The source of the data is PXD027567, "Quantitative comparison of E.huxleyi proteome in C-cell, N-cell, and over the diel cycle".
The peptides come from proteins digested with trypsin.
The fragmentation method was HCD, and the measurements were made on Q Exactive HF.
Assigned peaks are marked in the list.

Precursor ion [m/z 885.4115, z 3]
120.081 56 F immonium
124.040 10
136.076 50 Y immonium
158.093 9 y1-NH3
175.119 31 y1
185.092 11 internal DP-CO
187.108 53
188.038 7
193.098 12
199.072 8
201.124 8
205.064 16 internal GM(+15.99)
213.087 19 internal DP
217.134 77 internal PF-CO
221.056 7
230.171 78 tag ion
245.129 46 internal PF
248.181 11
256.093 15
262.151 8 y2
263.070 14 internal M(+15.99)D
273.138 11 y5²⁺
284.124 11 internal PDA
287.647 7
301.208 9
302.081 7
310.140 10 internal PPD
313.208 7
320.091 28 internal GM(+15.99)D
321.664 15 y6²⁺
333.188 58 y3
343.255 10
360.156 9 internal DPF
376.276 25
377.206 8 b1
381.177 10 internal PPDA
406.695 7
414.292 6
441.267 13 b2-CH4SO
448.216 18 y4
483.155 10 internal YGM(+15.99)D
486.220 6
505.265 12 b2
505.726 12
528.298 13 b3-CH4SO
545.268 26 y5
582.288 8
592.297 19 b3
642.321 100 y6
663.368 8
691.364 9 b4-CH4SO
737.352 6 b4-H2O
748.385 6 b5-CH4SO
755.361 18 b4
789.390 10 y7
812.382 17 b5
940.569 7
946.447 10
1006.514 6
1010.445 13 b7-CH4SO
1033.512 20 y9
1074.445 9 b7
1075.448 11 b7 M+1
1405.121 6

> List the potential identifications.
(+229.16)-M(+15.99)QSYGM(+15.99)DVIGYDPFFPPDASR, very strong, 99%

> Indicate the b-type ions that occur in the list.
b1, b2, b3, b4, b5 and b7.

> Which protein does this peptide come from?
D-3-phosphoglycerate dehydrogenase (EMIHUDRAFT_465676, R1D022), residues 209 to 229; it is shared, with other genes numbering 2.

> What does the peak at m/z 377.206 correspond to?
The signal at m/z 377.206 corresponds to b1, namely the first residue (M), charge 1+.